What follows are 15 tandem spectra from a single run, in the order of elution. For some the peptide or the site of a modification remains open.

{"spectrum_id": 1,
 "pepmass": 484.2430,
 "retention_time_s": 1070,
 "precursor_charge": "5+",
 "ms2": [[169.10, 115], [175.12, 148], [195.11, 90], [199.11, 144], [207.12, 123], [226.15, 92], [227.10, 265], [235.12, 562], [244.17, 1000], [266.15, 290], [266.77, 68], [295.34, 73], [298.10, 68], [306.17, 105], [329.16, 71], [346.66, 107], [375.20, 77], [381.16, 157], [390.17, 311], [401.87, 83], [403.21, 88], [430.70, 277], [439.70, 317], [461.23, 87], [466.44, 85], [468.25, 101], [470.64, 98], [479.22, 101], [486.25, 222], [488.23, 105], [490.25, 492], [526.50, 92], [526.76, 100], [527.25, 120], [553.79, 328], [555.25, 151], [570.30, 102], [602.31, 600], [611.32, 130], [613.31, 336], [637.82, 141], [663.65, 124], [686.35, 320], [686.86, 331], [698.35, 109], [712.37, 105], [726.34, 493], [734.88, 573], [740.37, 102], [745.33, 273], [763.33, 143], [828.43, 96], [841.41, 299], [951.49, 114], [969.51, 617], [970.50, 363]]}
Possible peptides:
1) APEGEAAHSVPPAPHPVRDEEPK (highly likely)
Labelled peaks:
244.17,y2
969.51,y8
602.31,y10(2+)
734.88,y13(2+)
235.12,int. PH
726.34,int. PVRDEE
490.25,y13(3+)
686.86,y12(2+) iso1
553.79,y9(2+)
686.35,y12(2+)
266.15,int. PPA
745.33,b8-H2O
227.10,int. PE
199.11,int. PE-CO
763.33,b8
637.82,y11(2+)
207.12,int. PH-CO
169.10,b2
951.49,y8-H2O
468.25,int. PVRD
226.15,y2-H2O
195.11,int. PP
403.21,int. PAPH
401.87,y10(3+)

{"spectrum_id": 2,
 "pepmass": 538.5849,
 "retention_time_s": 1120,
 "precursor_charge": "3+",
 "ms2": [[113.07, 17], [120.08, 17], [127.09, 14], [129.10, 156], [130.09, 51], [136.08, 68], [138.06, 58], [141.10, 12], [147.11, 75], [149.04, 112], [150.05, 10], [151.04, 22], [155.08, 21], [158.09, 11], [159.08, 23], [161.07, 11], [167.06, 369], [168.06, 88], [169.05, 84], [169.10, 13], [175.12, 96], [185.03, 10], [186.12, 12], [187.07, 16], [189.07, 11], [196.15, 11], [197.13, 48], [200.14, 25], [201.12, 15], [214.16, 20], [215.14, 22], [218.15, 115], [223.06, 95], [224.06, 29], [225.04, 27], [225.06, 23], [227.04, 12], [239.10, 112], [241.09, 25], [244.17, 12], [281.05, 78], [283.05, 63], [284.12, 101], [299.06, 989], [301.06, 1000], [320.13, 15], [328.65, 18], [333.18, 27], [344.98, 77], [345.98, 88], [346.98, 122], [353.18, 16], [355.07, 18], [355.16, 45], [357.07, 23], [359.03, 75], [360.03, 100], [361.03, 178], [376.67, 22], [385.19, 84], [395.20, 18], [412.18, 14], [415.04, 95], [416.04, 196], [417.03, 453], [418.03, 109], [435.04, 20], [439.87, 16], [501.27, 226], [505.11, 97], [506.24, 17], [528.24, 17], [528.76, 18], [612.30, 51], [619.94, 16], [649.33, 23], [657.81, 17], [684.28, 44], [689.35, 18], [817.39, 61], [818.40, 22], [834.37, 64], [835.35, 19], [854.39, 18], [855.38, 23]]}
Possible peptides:
1) IGDHM(+15.99)NIGMQPADAK (highly likely)
Labelled peaks:
501.27,y5
129.10,y1-H2O
218.15,y2
147.11,y1
817.39,y8
612.30,y6-NH3
130.09,y1-NH3
684.28,b6
333.18,y3
200.14,y2-H2O
854.39,b8
506.24,b5-CH4SO
201.12,y2-NH3

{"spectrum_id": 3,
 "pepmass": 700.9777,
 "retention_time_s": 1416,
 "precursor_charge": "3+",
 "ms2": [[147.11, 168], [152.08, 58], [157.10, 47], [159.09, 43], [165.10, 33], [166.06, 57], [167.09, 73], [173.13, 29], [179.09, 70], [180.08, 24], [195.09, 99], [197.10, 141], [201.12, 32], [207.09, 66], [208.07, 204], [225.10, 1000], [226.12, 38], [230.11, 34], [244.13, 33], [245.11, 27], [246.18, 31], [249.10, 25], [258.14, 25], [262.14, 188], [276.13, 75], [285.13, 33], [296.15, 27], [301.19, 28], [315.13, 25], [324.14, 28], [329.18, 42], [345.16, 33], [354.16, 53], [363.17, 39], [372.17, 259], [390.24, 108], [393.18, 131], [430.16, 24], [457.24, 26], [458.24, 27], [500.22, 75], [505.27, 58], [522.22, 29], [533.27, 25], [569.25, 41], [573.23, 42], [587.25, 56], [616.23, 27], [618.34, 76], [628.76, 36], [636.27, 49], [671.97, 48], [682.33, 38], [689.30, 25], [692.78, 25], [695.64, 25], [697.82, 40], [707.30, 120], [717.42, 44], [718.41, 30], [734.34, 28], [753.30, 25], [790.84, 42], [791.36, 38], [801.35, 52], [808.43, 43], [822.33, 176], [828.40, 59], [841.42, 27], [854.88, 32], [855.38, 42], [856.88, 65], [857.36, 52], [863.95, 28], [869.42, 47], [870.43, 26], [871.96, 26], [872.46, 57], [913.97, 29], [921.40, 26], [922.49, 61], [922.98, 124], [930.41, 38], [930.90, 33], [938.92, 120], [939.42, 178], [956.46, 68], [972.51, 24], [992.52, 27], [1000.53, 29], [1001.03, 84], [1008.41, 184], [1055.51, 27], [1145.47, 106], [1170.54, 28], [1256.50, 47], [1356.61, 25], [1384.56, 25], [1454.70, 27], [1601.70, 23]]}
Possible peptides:
1) SHFQSLQQHWDANEMDK (almost certain)
Labelled peaks:
225.10,b2
372.17,b3
262.14,y2
1008.41,y8
939.42,y15(2+) iso1
822.33,y7
147.11,y1
197.10,a2
393.18,y3
707.30,y6
938.92,y15(2+)
1145.47,y9
276.13,int. FQ
500.22,b4
956.46,b8
207.09,b2-H2O
856.88,y14-NH3(2+)
828.40,b7
587.25,b5
354.16,y6(2+)
801.35,y13(2+)
636.27,y5
671.97,y16(3+)
1256.50,y10-NH3
159.09,immonium W
329.18,int. QSL
573.23,y9(2+)
855.38,b14(2+) iso1
569.25,b5-H2O
697.82,b11(2+)
363.17,int. FQS
682.33,b6-H2O
628.76,y10-NH3(2+)
285.13,int. HF
244.13,y2-H2O
345.16,int. FQS-H2O
201.12,int. SL
854.88,b14(2+)
173.13,int. SL-CO
522.22,y4
324.14,int. HW
296.15,int. HW-CO
245.11,y2-NH3
457.24,int. QSLQ
315.13,int. ANE
1384.56,y11-NH3
692.78,y11-NH3(2+)
430.16,int. DANE
1601.70,y13

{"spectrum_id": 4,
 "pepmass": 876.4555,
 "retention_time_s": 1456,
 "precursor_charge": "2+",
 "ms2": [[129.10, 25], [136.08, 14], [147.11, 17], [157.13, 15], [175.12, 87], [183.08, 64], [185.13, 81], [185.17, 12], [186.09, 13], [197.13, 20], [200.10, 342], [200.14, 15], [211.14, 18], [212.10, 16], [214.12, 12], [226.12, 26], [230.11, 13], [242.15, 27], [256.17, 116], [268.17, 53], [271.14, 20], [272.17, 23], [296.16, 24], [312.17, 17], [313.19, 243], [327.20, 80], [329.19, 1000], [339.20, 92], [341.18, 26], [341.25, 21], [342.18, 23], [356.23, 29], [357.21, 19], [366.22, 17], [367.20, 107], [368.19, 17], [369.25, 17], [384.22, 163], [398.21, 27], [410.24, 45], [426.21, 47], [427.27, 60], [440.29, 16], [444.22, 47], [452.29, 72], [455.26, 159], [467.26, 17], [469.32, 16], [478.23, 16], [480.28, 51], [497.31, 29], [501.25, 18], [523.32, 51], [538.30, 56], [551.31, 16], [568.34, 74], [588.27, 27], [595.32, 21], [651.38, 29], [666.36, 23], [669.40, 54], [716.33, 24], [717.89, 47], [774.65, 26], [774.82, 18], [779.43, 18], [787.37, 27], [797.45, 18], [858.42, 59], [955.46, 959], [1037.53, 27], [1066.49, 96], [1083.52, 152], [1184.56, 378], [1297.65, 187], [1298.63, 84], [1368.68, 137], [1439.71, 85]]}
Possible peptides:
1) ALAAQLM(+15.99)SKVDTM(+15.99)GRK (about even)
Labelled peaks:
1184.56,y10
1297.65,y11
455.26,b5
256.17,b3
185.13,b2
327.20,b4
568.34,b6
427.27,a5
651.38,b7-CH4SO
1037.53,y9
129.10,y1-H2O
147.11,y1
551.31,b6-NH3
157.13,a2

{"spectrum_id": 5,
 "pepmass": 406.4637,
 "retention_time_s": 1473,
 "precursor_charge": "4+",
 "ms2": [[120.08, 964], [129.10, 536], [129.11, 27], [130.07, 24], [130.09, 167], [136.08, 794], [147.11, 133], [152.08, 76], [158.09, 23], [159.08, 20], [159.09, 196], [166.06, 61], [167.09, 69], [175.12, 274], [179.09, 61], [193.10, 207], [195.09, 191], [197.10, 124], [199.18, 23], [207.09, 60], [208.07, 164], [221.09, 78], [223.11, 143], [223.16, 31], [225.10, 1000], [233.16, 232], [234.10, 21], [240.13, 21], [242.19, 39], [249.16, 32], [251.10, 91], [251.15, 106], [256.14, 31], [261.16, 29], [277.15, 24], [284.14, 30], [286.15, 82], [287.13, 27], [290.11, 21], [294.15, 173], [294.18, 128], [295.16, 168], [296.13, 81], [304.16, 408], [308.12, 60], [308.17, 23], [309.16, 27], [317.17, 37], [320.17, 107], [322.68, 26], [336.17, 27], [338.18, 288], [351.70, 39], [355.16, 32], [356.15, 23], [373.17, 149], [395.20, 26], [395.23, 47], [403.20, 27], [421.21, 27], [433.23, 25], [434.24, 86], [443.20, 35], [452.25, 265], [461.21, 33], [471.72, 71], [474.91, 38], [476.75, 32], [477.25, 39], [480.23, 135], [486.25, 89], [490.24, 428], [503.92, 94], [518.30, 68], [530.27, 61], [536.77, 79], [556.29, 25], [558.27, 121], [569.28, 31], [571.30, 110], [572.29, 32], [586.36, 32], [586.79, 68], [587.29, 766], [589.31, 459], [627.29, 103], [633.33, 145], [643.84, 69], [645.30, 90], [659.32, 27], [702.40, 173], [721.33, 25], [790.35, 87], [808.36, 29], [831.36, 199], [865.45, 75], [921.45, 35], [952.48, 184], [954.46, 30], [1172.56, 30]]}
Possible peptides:
1) ISHLGYSYIHGTFK (almost certain)
Labelled peaks:
120.08,immonium F
136.08,immonium Y
129.10,y1-H2O
589.31,y5
338.18,b3
452.25,y4
952.48,y8
702.40,y6
295.16,y5(2+)
130.09,y1-NH3
147.11,y1
294.18,y2
558.27,y9(2+)
571.30,y5-H2O
320.17,b3-H2O
503.92,y13(3+)
434.24,y4-H2O
286.15,y5-H2O(2+)
296.13,int. HGT
865.45,y7
586.79,y10(2+)
308.12,int. GYS
395.23,y3
351.70,y6(2+)
477.25,y8(2+) iso1
474.91,y12(3+)
921.45,b8
443.20,int. HGTF
476.75,y8(2+)
1172.56,y10
421.21,int. LGYS
395.20,int. SHLG
433.23,y7(2+)
277.15,y2-NH3
308.17,int. HLG
290.11,int. GYS-H2O
Probably co-isolated: FLKEDPWER (3+, m/z 407.21): y1 175.12, b2 261.16, y2 304.16, y3 490.24, b4 518.30, y4 587.29, b5 633.33, y6 831.36

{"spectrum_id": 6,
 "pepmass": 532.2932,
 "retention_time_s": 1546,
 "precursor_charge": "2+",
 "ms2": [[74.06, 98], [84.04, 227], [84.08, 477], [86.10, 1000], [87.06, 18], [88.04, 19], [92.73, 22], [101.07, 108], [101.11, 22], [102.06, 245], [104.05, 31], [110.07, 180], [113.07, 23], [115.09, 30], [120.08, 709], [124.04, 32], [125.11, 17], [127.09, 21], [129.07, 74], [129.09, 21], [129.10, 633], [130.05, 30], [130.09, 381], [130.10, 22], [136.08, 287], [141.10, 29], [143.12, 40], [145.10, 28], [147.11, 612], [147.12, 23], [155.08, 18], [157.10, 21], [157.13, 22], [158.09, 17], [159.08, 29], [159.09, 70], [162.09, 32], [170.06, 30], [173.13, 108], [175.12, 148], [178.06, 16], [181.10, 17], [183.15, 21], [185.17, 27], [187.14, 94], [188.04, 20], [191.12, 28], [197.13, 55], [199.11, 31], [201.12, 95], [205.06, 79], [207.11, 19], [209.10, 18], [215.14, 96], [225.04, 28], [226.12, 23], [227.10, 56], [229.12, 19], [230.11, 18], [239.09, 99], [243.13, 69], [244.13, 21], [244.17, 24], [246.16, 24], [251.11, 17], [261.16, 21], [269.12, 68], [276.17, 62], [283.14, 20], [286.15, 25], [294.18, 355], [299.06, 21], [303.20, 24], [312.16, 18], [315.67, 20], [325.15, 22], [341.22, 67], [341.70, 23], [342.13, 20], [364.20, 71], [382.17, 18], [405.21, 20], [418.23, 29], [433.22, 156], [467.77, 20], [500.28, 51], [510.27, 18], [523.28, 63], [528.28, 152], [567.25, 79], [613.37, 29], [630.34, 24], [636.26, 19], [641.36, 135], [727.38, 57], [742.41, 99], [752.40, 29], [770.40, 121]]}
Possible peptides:
1) ERLELEFK (almost certain)
Labelled peaks:
86.10,immonium L/I
120.08,immonium F
129.10,y1-H2O
147.11,y1
84.08,immonium K-NH3
130.09,y1-NH3
294.18,y2
102.06,a1
84.04,immonium E-H2O
528.28,b4
641.36,b5
770.40,b6
742.41,a6
215.14,int. LE-CO
243.13,int. LE
269.12,b2-NH3
523.28,prec-H2O(2+)
276.17,y2-H2O
500.28,a4
752.40,b6-H2O
613.37,a5
286.15,b2
101.11,immonium K
405.21,y3-H2O
467.77,y7(2+)
510.27,b4-H2O

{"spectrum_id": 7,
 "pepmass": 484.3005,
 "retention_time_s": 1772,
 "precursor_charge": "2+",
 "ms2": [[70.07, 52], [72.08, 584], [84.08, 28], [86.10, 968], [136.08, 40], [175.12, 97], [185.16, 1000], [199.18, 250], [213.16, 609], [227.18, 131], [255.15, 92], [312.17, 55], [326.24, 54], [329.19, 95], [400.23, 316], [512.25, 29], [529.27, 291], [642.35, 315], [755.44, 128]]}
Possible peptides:
1) LVLQLPER (about even)
Labelled peaks:
185.16,a2
86.10,immonium L/I
213.16,b2
72.08,immonium V
642.35,y5
755.44,y6
175.12,y1
326.24,b3
70.07,immonium P

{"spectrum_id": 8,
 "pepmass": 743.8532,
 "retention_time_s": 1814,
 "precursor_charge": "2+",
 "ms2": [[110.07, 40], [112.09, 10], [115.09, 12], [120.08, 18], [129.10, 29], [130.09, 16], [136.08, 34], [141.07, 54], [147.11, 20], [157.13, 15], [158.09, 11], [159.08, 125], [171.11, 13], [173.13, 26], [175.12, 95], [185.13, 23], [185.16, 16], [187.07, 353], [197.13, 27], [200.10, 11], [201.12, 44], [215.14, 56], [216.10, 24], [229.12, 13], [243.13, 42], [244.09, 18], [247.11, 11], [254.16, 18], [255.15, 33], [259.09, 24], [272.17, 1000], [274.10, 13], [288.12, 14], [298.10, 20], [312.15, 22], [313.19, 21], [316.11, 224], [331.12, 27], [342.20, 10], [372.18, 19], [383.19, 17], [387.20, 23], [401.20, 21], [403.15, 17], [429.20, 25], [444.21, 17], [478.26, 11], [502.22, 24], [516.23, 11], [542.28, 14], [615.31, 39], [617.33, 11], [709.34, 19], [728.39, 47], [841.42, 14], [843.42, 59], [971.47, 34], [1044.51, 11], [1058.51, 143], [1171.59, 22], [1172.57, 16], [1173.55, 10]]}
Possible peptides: no reliable match

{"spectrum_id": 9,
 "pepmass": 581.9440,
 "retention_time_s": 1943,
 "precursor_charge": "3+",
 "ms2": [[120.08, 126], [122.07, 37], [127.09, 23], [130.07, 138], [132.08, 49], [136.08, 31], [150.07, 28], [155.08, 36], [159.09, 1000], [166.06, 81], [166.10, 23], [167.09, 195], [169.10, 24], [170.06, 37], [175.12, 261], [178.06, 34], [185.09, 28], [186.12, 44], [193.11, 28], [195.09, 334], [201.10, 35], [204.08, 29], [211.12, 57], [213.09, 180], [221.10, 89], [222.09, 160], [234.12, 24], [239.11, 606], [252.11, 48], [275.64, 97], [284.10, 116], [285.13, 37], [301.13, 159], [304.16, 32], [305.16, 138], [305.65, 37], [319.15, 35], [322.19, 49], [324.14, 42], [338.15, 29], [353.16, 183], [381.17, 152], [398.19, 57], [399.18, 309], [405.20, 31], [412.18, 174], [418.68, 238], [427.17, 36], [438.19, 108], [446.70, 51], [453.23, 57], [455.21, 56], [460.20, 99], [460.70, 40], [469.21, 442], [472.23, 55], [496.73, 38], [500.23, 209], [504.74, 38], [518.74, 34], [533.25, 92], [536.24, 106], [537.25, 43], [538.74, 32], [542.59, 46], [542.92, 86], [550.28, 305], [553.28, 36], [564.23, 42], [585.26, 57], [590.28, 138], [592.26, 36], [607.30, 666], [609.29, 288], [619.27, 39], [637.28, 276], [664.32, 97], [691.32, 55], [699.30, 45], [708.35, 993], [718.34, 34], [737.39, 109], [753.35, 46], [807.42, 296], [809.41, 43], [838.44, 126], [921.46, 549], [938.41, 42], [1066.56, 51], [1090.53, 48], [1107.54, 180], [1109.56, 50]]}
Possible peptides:
1) THNFHWNVTGPMFR (almost certain)
Labelled peaks:
159.09,immonium W
708.35,y6
607.30,y5
239.11,b2
921.46,y8
469.21,b7(2+)
399.18,int. HNF
550.28,y4
807.42,y7
609.29,a5
637.28,b5
175.12,y1
500.23,b4
353.16,b3
1107.54,y9
412.18,b6(2+)
301.13,int. WN
590.28,y5-NH3
120.08,immonium F
438.19,int. HWN
536.24,int. HNFH
460.20,b7-H2O(2+)
275.64,y4(2+)
533.25,y4-NH3
221.10,b2-H2O
211.12,a2
585.26,int. NFHW
453.23,y3
691.32,y6-NH3
322.19,y2
252.11,int. HN
753.35,y12(2+)
324.14,int. HW
460.70,b7-NH3(2+)
619.27,b5-H2O
285.13,int. FH
155.08,int. GP
319.15,b5(2+)
518.74,b8(2+)
304.16,y5(2+)
127.09,int. GP-CO

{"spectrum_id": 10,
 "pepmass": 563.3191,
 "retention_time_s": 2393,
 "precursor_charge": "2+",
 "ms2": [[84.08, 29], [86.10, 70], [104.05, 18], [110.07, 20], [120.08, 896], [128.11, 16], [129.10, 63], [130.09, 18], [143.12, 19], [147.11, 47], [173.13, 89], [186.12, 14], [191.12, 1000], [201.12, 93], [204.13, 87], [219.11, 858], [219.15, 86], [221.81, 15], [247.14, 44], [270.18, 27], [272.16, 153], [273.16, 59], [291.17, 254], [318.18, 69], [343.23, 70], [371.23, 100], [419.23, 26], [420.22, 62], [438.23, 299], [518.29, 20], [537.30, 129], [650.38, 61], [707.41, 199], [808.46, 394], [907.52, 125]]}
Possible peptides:
1) FAVEKGLYAK (about even)
Labelled peaks:
191.12,a2
120.08,immonium F
219.11,b2
808.46,y7
907.52,y8
201.12,y2-NH3
86.10,immonium L/I
318.18,b3
129.10,y1-H2O
147.11,y1
84.08,immonium K-NH3
130.09,y1-NH3
186.12,int. KG

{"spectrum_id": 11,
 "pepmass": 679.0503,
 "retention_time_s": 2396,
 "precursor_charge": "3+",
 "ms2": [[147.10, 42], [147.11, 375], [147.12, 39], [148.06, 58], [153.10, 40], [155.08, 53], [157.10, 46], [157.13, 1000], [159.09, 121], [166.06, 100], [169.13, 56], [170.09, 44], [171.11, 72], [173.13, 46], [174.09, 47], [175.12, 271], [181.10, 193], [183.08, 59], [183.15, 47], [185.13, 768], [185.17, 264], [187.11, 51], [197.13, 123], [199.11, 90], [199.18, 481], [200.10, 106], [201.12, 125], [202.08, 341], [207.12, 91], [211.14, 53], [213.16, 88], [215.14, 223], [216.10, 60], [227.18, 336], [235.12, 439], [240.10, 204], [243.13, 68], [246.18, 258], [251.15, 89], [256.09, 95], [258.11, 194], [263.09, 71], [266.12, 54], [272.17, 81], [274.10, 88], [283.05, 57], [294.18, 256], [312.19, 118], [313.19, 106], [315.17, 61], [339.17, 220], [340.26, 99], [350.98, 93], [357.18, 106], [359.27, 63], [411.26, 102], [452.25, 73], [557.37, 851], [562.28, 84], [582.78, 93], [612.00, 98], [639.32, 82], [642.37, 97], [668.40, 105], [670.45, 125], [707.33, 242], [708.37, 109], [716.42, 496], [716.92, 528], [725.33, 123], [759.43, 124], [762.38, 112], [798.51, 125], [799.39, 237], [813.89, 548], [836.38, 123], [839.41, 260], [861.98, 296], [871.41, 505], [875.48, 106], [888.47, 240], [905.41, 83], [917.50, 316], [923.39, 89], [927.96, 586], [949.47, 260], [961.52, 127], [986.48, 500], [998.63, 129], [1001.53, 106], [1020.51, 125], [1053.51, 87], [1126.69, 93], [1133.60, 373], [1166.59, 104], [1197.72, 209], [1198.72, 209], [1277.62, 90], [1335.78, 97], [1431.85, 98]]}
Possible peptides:
1) IAQSGFPHAQSLQLPTLVK (almost certain)
Labelled peaks:
157.13,a2
557.37,y5
185.13,b2
716.92,y13(2+) iso1
716.42,y13(2+)
147.11,y1
917.50,y17-NH3(2+)
861.98,y16(2+)
246.18,y2
294.18,int. LPT-H2O
1197.72,y11
998.63,y9
961.52,y18(2+)
670.45,y6
798.51,y7
1020.51,b10-NH3
312.19,int. LPT
313.19,b3
411.26,int. PTLV
1431.85,y13
1126.69,y10
359.27,y3

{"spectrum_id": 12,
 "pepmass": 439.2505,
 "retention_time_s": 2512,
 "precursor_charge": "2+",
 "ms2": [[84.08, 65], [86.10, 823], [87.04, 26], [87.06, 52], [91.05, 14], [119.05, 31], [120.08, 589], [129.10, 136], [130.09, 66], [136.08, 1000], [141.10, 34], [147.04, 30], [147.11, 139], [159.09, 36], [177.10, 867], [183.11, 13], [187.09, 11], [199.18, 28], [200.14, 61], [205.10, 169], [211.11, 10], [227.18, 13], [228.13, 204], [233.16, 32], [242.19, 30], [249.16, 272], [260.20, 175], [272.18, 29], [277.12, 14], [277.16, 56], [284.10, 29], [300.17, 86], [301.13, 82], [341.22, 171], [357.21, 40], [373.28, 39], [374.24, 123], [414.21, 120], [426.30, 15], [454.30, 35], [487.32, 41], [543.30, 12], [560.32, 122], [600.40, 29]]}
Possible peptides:
1) GFLWNLK (highly likely)
Labelled peaks:
177.10,a2
86.10,immonium L/I
120.08,immonium F
228.13,int. NL
260.20,y2
205.10,b2
147.11,y1
129.10,y1-H2O
374.24,y3
560.32,y4
414.21,int. LWN
300.17,b3-H2O
301.13,int. WN
130.09,y1-NH3
84.08,immonium K-NH3
200.14,int. NL-CO
87.06,immonium N
357.21,y3-NH3
159.09,immonium W
242.19,y2-H2O
543.30,y4-NH3
187.09,b2-H2O

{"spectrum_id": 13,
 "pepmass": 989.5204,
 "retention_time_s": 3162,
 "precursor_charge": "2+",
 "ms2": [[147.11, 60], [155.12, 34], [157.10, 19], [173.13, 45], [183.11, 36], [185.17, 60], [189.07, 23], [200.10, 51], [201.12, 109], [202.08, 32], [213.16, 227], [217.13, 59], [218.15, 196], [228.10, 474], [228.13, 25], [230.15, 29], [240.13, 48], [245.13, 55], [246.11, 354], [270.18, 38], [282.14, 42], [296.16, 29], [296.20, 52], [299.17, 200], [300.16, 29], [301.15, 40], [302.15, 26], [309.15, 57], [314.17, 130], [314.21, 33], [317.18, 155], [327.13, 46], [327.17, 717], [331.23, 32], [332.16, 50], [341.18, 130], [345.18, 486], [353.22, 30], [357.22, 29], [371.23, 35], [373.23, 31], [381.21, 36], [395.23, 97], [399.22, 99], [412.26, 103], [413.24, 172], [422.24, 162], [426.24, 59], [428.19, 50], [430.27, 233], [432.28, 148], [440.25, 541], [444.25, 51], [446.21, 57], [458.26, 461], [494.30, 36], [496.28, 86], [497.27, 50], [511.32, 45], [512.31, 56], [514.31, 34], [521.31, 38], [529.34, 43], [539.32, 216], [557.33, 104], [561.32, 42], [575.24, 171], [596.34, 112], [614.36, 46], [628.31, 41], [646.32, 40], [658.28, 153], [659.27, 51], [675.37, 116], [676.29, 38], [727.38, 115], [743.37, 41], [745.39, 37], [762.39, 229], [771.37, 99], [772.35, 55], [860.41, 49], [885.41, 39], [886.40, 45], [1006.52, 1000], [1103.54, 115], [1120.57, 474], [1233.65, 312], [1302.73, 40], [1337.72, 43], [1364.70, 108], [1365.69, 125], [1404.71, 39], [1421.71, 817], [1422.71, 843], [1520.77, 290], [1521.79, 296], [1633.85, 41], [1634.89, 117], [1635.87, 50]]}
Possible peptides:
1) SGTVLVGMLNPFSNETIAK (almost certain)
Labelled peaks:
1006.52,y9
1422.71,y13 iso1
1421.71,y13
327.17,b4-H2O
440.25,b5-H2O
345.18,b4
228.10,b3-H2O
1120.57,y10
458.26,b5
246.11,b3
1233.65,y11
1520.77,y14
430.27,a5
762.39,y7
213.16,int. VL
539.32,b6-H2O
218.15,y2
575.24,int. PFSNE
317.18,a4
432.28,y4
1365.69,y12 iso1
675.37,y6
727.38,b8-H2O
1103.54,y10-NH3
596.34,b7-H2O
201.12,y2-NH3
1364.70,y12
557.33,b6
185.17,int. VL-CO
147.11,y1
217.13,int. PF-CO
446.21,int. NPFS
245.13,int. PF
332.16,int. PFS
614.36,b7
529.34,a6
561.32,y5
1633.85,y15
1404.71,y13-NH3
270.18,int. LVG
745.39,b8
371.23,int. GTVL
314.21,y3-NH3
202.08,int. SN
331.23,y3
228.13,int. LN
189.07,int. GM
157.10,int. VG

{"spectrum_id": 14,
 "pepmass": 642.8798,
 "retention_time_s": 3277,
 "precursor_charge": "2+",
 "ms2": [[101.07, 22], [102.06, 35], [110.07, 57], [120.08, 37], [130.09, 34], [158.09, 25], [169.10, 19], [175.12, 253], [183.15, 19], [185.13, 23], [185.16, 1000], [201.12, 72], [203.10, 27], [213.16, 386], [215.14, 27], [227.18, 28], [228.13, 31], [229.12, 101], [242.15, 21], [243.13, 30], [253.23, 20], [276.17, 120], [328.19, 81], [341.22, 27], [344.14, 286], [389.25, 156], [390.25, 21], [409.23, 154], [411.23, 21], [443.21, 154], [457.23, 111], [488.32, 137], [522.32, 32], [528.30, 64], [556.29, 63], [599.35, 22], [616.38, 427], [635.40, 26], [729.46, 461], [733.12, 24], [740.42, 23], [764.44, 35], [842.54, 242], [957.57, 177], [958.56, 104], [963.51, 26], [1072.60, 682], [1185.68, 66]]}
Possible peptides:
1) VLLDGVEVALTR (less likely)
2) VLDLGVEVALTR (less likely)
The order of two neighbouring residues is in doubt.
Labelled peaks, taking the likeliest candidate:
185.16,a2
1072.60,y10
213.16,b2
175.12,y1
389.25,y3
276.17,y2
229.12,int. LD
328.19,int. VEV
201.12,int. LD-CO
1185.68,y11
102.06,immonium E
227.18,int. LL
215.14,int. LT
158.09,y1-NH3
185.13,int. AL

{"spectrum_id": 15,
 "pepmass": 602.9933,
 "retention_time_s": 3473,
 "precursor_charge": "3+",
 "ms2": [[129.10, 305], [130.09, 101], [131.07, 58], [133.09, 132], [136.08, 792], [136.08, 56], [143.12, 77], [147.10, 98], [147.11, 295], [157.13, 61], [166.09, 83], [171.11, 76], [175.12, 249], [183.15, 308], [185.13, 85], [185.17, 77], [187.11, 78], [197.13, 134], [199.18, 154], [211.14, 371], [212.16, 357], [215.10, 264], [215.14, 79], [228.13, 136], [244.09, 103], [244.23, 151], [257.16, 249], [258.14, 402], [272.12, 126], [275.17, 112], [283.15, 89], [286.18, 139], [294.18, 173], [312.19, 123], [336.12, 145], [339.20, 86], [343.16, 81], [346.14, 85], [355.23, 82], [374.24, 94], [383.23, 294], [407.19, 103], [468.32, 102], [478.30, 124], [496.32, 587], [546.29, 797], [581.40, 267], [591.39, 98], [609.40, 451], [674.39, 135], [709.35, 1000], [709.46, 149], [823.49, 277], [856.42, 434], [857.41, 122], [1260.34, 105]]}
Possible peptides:
1) LPLTALVDQFYGDVQK (almost certain)
Labelled peaks:
709.35,y6
546.29,y5
136.08,immonium Y
496.32,b5
609.40,b6
856.42,y7
258.14,y2-NH3
211.14,b2
183.15,a2
129.10,y1-H2O
147.11,y1
383.23,int. PLTA
823.49,b8
581.40,a6
215.10,int. VD
257.16,y2-H2O
294.18,int. PLT-H2O
336.12,int. YGD
286.18,int. LTA
228.13,int. VQ
197.13,int. LT-H2O
272.12,int. GDV
478.30,b5-H2O
312.19,int. PLT
275.17,y2
244.09,int. DQ
468.32,a5
130.09,y1-NH3
591.39,b6-H2O
374.24,y3
185.13,int. AL
343.16,int. VDQ
215.14,int. LT
187.11,int. VD-CO
157.13,int. AL-CO

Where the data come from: For digestion, trypsin was used. Instrument of acquisition: Q Exactive.